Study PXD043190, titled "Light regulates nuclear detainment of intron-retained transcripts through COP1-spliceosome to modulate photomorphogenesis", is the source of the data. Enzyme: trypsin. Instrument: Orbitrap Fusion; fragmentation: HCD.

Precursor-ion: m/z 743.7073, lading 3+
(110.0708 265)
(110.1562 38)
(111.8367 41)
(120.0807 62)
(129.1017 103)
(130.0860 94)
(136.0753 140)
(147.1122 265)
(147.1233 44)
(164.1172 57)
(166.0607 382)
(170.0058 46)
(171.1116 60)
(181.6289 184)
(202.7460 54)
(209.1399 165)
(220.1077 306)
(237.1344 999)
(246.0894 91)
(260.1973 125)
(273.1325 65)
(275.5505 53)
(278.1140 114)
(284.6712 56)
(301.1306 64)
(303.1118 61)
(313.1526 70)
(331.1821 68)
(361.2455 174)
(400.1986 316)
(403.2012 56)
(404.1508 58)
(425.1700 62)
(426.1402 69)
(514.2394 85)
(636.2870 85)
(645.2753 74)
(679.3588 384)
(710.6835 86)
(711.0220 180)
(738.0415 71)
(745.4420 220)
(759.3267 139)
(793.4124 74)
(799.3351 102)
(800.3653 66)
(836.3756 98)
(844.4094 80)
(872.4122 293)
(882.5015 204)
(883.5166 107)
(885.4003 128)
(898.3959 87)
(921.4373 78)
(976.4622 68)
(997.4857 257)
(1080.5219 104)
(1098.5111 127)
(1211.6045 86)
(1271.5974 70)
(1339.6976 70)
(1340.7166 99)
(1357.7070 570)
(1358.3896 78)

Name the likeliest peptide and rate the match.
VHYNMGGIPTNYHGEVVTIK - firm, 99%

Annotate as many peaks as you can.
237.1344: b2
1357.7070: y12
679.3588: y12++
400.1986: b3
872.4122: b8
110.0708: H immonium
147.1122: y1
745.4420: y7
882.5015: y8
711.0220: y19+++ isotope
361.2455: y3
209.1399: a2
136.0753: Y immonium
759.3267: b7
885.4003: b16++
260.1973: y2
278.1140: int YN
129.1017: y1-H2O
130.0860: y1-NH3
246.0894: int NM
710.6835: y19+++
514.2394: b4
844.4094: a8
645.2753: b5
738.0415: parent-NH3+++
1339.6976: y12-H2O
313.1526: int PTN
976.4622: b18-H2O++
273.1325: int HY-CO
301.1306: int HY
303.1118: int NMG
171.1116: int GI